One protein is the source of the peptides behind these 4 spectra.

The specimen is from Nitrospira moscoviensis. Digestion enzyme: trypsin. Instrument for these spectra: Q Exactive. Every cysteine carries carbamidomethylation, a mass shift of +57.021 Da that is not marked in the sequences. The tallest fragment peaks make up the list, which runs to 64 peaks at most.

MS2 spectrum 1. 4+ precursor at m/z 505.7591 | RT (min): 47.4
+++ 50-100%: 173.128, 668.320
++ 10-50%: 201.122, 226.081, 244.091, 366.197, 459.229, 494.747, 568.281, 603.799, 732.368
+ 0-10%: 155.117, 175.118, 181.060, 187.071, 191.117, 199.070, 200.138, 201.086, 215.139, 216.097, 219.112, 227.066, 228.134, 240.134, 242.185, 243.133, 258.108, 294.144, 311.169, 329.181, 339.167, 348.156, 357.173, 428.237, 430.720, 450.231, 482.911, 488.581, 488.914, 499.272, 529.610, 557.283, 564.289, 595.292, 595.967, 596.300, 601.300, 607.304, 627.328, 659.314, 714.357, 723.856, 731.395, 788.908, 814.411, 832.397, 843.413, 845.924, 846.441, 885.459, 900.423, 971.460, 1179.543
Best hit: SLENLKEAFAGESQANRR
Estimated confidence: secure
Fragment ions:
ion	m/z
y1+	175.118
y6++	366.197
y7++	430.720
y8++	459.229
y9++	494.747
y10++	568.281
y11++	603.799
y12++	668.320
y13++	732.368
y13+++	488.581
y14++	788.908
y15++	845.924
y15+++	564.289
y16+++	607.304
b2+	201.122
b8+	885.459
y3-NH3+	428.237
y4-NH3+	499.272
y5-NH3+	627.328
y6-NH3+	714.357
y8-NH3+	900.423
y9-NH3+	971.460
y12-H2O++	659.314
y13-NH3++	723.856
a2+	173.128
internal GE	187.071
internal AF-CO	191.117
internal NL-CO	200.138
internal EA	201.086
internal LE-CO	215.139
internal SQ	216.097
internal AF	219.112
internal EN-H2O	226.081
internal NL	228.134
internal LK	242.185
internal LE	243.133
internal EN	244.091
internal AGE	258.108
internal KEA-H2O	311.169
internal KEA	329.181
internal LEN-H2O	339.167
internal EAF	348.156
internal LEN	357.173
y13+++ iso1	488.914

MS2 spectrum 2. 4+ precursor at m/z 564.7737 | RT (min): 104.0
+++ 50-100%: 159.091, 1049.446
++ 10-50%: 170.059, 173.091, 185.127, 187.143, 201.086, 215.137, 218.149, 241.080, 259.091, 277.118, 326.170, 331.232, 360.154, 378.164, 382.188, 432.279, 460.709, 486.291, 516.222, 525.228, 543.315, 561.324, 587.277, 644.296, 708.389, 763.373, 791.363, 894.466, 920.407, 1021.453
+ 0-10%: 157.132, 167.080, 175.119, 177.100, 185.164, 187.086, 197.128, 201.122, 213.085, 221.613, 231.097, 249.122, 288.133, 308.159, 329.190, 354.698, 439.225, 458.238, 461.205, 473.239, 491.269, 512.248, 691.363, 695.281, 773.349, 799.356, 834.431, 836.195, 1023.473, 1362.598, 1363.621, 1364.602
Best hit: TAREEGFEELAEWFETLAK
Estimated confidence: secure
Fragment ions:
ion	m/z
y2+	218.149
y3+	331.232
y4+	432.279
y5+	561.324
y6+	708.389
y6++	354.698
y7+	894.466
b2+	173.091
b3+	329.190
b4+	458.238
b5+	587.277
b6+	644.296
b7+	791.363
b8+	920.407
b8++	460.709
b9+	1049.446
b9++	525.228
b12+	1362.598
y2-NH3+	201.122
y5-H2O+	543.315
y6-NH3+	691.363
y7-NH3++	439.225
b7-H2O+	773.349
b9-H2O++	516.222
a7+	763.373
a9+	1021.453
internal LA-CO	157.132
internal LA	185.127
internal TL-CO	187.143
internal TL-H2O	197.128
internal AE	201.086
internal ET-H2O	213.085
internal TL	215.137
internal ET	231.097
internal EE-H2O	241.080
internal FE-CO	249.122
internal EE	259.091
internal FE	277.118
internal FET-H2O	360.154
internal FET	378.164
W immonium	159.091

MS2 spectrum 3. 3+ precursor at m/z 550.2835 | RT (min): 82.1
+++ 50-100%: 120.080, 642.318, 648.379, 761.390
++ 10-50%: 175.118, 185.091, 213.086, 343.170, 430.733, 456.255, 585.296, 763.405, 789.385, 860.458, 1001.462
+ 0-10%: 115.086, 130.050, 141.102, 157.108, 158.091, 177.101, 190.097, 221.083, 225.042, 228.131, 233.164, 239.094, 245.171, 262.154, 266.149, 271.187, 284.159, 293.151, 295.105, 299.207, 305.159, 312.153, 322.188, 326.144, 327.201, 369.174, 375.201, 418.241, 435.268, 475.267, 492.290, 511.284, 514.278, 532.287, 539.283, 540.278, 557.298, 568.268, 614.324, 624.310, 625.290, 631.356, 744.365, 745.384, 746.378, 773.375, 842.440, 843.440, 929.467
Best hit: RADIEGFPDVGGLFR
Estimated confidence: secure
Fragment ions:
ion	m/z
y1+	175.118
y2+	322.188
y3+	435.268
y4+	492.290
y6+	648.379
y7+	763.405
y8+	860.458
y8++	430.733
b3+	343.170
b4+	456.255
b5+	585.296
b5++	293.151
b6+	642.318
b7+	789.385
b9+	1001.462
y1-H2O+	157.108
y1-NH3+	158.091
y2-NH3+	305.159
y3-NH3+	418.241
y4-NH3+	475.267
y5-NH3+	532.287
y6-NH3+	631.356
y7-NH3+	746.378
y8-H2O+	842.440
b3-NH3+	326.144
b5-NH3+	568.268
b6-H2O+	624.310
b6-NH3+	625.290
a5+	557.298
a6+	614.324
a7+	761.390
internal PD-CO	185.091
internal PD	213.086
internal PDV	312.153
internal VGGL	327.201
internal PDVG	369.174
internal GGLF	375.201
internal PDVGGL	539.283
F immonium	120.080

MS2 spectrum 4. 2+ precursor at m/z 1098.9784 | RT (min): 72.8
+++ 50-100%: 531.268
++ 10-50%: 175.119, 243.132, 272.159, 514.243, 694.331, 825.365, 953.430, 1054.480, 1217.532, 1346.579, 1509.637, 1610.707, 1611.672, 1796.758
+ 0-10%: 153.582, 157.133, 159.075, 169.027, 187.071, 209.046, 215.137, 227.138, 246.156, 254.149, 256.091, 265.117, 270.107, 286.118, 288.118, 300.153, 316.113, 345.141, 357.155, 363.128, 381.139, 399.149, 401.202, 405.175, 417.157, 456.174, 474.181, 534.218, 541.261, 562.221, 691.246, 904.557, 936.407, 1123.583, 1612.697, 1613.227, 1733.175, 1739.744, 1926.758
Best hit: SAIEGETYEYTQMYPGMAR
Estimated confidence: secure
Fragment ions:
ion	m/z
y1+	175.119
y2+	246.156
y5+	531.268
y6+	694.331
y7+	825.365
y8+	953.430
y9+	1054.480
y10+	1217.532
y11+	1346.579
y12+	1509.637
y13+	1610.707
y14+	1739.744
y15+	1796.758
b2+	159.075
b3+	272.159
b4+	401.202
y5-NH3+	514.243
y8-NH3+	936.407
b3-H2O+	254.149
internal EG	187.071
internal IE-CO	215.137
internal IE	243.132
internal TY	265.117
internal GET-H2O	270.107
internal PGM	286.118
internal GET	288.118
internal IEG	300.153
internal EGE	316.113
internal PGMA	357.155
internal EGET	417.157
internal YEY	456.174

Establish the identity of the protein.
Rubrerythrin (rbr, A0A0K2GF07).

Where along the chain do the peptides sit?
SLENLKEAFAGESQANRR (10-27), RADIEGFPDVGGLFR (34-48), SAIEGETYEYTQMYPGMAR (86-104), TAREEGFEELAEWFETLAK (105-123).

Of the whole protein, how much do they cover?
71 of 141 residues covered (50%).